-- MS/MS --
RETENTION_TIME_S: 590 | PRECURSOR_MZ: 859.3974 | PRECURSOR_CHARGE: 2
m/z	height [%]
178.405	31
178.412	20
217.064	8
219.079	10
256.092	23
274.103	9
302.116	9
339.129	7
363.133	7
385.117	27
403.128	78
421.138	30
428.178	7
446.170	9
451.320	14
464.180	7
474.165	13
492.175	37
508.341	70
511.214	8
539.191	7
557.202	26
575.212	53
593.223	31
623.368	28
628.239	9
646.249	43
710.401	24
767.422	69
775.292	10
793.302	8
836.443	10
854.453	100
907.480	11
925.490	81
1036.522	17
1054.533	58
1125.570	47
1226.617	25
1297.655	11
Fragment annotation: 219.079 internal M(+15.99)A | 256.092 b3-H2O | 274.103 b3 | 363.133 internal GSM(+15.99)A | 403.128 b4-H2O | 421.138 b4 | 428.178 b5-CH4SO | 451.320 y1 | 464.180 a5 | 474.165 b5-H2O | 492.175 b5 | 508.341 y2 | 575.212 b6-H2O | 593.223 b6 | 623.368 y3 | 646.249 b7-H2O | 710.401 y4 | 767.422 y5 | 775.292 b8-H2O | 793.302 b8 | 836.443 y6-H2O | 854.453 y6 | 907.480 y7-H2O | 925.490 y7 | 1036.522 y8-H2O | 1054.533 y8 | 1125.570 y9 | 1226.617 y10 | 1297.655 y11
Suggested sequence: (+42.01)-SGSM(+15.99)ATAEASGSDGK(+304.21) - almost certain, 99%
Modifications: acetylation on the N-terminus, oxidation on M4 and a TMTpro tag on K15; Calculated monoisotopic mass: 1716.7797 Da; Precursor mass error: +0.3 ppm; Share of listed intensity explained: 85%

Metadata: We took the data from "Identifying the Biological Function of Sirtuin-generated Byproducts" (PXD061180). The biological source of the sample is Homo sapiens. The sample: strain: HCT116; material: cell lysate; extract: soluble fraction after 48-58 °C heat gradient; multiplexed treatments: water control, O-acetyl-ADP-ribose, ADP-ribose, nicotinamide, NAD, AMP (1 mM each). Peptides were generated by digestion with trypsin. MS/MS on Orbitrap Fusion Lumos, fragmentation by HCD.